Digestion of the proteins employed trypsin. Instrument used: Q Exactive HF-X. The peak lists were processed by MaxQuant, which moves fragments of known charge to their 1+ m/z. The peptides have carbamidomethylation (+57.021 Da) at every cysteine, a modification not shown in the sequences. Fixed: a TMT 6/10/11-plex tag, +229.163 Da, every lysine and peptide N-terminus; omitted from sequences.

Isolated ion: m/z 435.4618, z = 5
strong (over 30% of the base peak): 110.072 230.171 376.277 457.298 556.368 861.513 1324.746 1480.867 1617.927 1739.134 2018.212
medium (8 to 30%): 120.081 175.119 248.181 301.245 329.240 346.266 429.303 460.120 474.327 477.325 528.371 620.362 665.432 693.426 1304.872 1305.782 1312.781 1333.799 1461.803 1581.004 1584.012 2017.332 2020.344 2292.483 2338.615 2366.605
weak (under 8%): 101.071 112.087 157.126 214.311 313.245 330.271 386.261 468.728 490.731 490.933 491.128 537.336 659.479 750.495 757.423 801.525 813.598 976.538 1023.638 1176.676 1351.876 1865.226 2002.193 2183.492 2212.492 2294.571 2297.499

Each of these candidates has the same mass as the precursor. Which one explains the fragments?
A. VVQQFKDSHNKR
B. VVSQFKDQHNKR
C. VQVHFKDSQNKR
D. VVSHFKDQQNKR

Best fit: C
Ion types: b and y; matched: 4 for A, 2 for B, 11 for C and 2 for D.

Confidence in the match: confident, 99%
Assignments:
immonium Q 101.071
immonium H 110.072
immonium R-17 112.087
immonium F 120.081
y1 175.119
intact tag 230.171
a1 301.245
b1 329.240
a2 429.303
b2 457.298
a3 528.371
b3 556.368
int FKD 620.362
a4 665.432
b4 693.426
int HFKD 757.423
y5 861.513
y6 976.538
b7 1312.781
y7 1333.799
y8 1480.867
y9 1617.927